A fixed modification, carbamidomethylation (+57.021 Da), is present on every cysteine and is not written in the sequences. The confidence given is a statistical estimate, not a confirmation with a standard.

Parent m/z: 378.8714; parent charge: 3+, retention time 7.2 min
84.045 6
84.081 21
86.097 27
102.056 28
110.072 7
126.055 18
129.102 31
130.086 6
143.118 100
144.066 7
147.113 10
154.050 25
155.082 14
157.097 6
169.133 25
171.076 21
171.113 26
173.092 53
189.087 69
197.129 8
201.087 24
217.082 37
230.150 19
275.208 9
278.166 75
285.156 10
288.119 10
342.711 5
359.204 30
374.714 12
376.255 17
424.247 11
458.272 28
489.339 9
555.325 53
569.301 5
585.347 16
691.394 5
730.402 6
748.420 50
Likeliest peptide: SEAVGSDITKK
Posterior probability: 99%
Formula: C47H83N13O19
Theoretical neutral mass: 1133.5928 Da
Precursor mass error: -0.4 ppm
Bonds covered: 8 of 10
Species: Myxococcus xanthus
Neutral mass: 1133.592 Da
Order taken from the database: S1-E2, S6-D7
Peak labels: immonium E-18 84.05, immonium K-17 84.08, immonium L/I 86.10, immonium E 102.06, y1-18 129.10, y1-17 130.09, y1 147.11, a2 189.09, b2 217.08, y2 275.21, b3 288.12, y7^2 374.71, y3 376.26, y8^2 424.25, y4 489.34, y6 691.39, y7-18 730.40, y7 748.42

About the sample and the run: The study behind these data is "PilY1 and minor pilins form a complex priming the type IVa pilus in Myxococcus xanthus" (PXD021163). This sample is of Myxococcus xanthus DK 1622 origin. The sample: strain: DK1622 derivative. Proteolysis: trypsin. The data come from Q Exactive.